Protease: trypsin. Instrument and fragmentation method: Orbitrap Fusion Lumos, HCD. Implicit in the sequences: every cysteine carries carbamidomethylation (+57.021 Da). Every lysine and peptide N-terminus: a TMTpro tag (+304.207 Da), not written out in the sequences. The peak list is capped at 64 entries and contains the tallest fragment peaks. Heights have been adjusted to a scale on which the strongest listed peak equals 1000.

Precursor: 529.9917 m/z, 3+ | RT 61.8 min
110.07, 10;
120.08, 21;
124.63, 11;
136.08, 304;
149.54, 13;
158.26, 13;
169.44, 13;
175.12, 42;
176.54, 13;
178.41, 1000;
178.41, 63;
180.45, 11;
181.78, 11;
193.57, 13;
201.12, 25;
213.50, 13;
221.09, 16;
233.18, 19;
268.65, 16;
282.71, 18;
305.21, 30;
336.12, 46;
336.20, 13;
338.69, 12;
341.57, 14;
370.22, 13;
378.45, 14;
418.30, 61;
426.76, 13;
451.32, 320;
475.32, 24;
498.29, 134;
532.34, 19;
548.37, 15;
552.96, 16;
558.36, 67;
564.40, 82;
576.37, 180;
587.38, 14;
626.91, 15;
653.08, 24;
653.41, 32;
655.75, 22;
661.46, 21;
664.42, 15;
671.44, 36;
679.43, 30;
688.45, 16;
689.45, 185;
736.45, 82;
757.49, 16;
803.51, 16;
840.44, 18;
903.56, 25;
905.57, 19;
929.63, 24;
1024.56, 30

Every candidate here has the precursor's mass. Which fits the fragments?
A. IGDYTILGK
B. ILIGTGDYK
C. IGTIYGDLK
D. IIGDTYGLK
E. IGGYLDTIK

C, that is, IGTIYGDLK. The number of matched b and y ions is 3 for A, 2 for B, 10 for C, 5 for D and 7 for E.

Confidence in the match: 99%
Fragment ions: {"y1": 451.32, "y2": 564.40, "y2^2": 282.71, "y3": 679.43, "y4": 736.45, "b1": 418.30, "b2": 475.32, "b3": 576.37, "b4": 689.45, "b7": 1024.56, "y6-17^2": 498.29, "b3-18": 558.36, "b4-18": 671.44, "a3": 548.37, "a4": 661.46, "int. YG": 221.09, "int. YGD": 336.12, "imm(Y)": 136.08, "intact tag": 305.21}